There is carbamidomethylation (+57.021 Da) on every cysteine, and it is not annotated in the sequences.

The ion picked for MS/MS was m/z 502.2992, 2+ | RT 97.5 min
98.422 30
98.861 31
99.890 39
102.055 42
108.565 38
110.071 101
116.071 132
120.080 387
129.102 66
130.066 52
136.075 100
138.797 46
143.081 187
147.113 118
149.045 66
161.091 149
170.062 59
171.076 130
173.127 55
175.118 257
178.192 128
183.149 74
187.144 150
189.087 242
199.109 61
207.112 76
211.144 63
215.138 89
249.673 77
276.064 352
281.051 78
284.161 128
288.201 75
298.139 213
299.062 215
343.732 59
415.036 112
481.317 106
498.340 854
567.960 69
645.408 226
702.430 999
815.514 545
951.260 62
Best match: STLGFPLIR
Estimated probability: 99%
Formula: C47H78N12O12
Theoretical neutral mass: 1002.5862 Da
Mass error: -2.4 ppm
Matched intensity: 64%
Neutral mass: 1002.584 Da
Residues whose order the peaks leave open: S1-T2, P6-L7
Fragment matches: imm. F 120.080 | a2 161.091 | b2-H2O 171.076 | y1 175.118 | PL-CO internal 183.149 | TL-CO internal 187.144 | b2 189.087 | PL internal 211.144 | TL internal 215.138 | y4++ 249.673 | b3-H2O 284.161 | y2 288.201 | y4-NH3 481.317 | y4 498.340 | y5 645.408 | y6 702.430 | y7 815.514

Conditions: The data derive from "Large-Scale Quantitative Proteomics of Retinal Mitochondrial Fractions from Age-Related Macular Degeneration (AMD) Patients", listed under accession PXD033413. The sample was obtained from Homo sapiens. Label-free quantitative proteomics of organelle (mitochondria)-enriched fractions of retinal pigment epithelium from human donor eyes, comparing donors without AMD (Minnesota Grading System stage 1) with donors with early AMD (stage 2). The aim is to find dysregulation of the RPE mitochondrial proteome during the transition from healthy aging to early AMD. Experimental condition: material: retinal pigment epithelium, organelle-enriched fraction; clinical group: no AMD (Minnesota Grading System stage 1). Digested with trypsin. Spectrometer: Orbitrap Fusion Lumos.